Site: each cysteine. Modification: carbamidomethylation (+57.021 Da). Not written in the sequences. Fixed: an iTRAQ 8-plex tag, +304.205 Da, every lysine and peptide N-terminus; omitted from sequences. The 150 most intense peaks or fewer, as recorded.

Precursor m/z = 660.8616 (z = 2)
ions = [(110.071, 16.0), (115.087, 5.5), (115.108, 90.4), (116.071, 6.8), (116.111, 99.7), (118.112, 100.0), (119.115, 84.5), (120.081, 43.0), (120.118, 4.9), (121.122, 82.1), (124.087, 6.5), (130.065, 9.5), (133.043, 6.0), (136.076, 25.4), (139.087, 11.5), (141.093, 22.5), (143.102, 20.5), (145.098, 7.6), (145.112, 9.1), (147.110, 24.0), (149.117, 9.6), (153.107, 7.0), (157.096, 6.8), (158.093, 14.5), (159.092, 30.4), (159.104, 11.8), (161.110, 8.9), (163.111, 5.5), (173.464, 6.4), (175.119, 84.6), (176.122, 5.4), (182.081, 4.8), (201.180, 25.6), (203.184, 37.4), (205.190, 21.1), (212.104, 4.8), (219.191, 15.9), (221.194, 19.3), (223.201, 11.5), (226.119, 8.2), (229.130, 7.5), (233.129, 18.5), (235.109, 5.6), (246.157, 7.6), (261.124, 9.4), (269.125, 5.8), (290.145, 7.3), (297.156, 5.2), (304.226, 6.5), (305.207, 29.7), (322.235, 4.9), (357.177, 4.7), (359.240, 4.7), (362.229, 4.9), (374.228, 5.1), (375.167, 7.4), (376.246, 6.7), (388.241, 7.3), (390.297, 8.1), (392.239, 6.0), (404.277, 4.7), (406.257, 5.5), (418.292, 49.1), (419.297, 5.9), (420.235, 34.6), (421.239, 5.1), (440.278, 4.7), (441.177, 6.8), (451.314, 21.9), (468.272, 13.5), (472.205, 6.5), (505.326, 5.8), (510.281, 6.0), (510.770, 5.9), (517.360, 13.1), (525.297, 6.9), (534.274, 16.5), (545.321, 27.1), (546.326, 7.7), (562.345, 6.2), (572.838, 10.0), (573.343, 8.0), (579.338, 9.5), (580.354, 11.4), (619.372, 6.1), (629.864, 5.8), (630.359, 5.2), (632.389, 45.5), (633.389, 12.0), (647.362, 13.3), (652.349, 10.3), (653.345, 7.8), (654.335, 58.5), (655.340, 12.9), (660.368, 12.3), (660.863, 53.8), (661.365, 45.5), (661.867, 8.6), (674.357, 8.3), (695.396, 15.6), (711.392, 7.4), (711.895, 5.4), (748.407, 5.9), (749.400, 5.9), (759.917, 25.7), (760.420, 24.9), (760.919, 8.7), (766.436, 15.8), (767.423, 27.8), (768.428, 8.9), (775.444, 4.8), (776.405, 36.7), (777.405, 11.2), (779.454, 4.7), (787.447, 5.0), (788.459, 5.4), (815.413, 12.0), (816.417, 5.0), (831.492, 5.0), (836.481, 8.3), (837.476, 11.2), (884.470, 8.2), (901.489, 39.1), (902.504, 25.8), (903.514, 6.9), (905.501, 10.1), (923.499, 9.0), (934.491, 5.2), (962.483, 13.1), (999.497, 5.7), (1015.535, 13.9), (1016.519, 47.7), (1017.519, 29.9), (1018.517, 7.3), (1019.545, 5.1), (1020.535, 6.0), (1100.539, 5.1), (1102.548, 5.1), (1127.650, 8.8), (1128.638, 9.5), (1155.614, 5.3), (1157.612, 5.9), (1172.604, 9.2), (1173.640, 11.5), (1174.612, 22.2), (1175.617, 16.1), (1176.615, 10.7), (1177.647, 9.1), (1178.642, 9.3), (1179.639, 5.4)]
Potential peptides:
#1 DNLEWLAR (confidence 0.99)
Mods: only the fixed ones
Formula: C52[13C]7H93N16[15N]O17
Cleavages seen: 7 of 7
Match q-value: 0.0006
Organism: Sus scrofa
Neutral mass: 1319.709 Da
Residues whose order the peaks leave open: none
Ion assignments: 115.108 is reporter ion; 116.111 is reporter ion; 118.112 is reporter ion; 119.115 is reporter ion; 120.118 is reporter ion; 121.122 is reporter ion; 158.093 is y1-NH3; 159.092 is Imm-W; 175.119 is y1; 176.122 is y1 iso1; 229.130 is y2-NH3; 246.157 is y2; 357.177 is int. NLE; 359.240 is y3; 392.239 is a1; 420.235 is b1; 421.239 is b1 iso1; 534.274 is b2; 545.321 is y4; 546.326 is y4 iso1; 619.372 is a3; 647.362 is b3; 652.349 is precursor-NH3^2+; 660.863 is precursor^2+; 661.365 is precursor^2+ iso1; 661.867 is precursor^2+ iso2; 674.357 is y5; 748.407 is a4; 776.405 is b4; 777.405 is b4 iso1; 787.447 is y6; 884.470 is y7-NH3; 901.489 is y7; 934.491 is a5; 962.483 is b5

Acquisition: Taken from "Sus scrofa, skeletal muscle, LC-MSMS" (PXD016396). Sample species: Sus scrofa domesticus. Experimental condition: run type: fraction series; strain: Duroc x Landrace x Large White crossbred; material: longissimus dorsi skeletal muscle; multiplexed diets: control (1.31% lysine), lysine deficiency (0.83% lysine), lysine rescue, pooled reference; fraction: 14. Enzymatic digestion was performed using trypsin. Mass spectrometer Orbitrap Fusion, fragmentation HCD.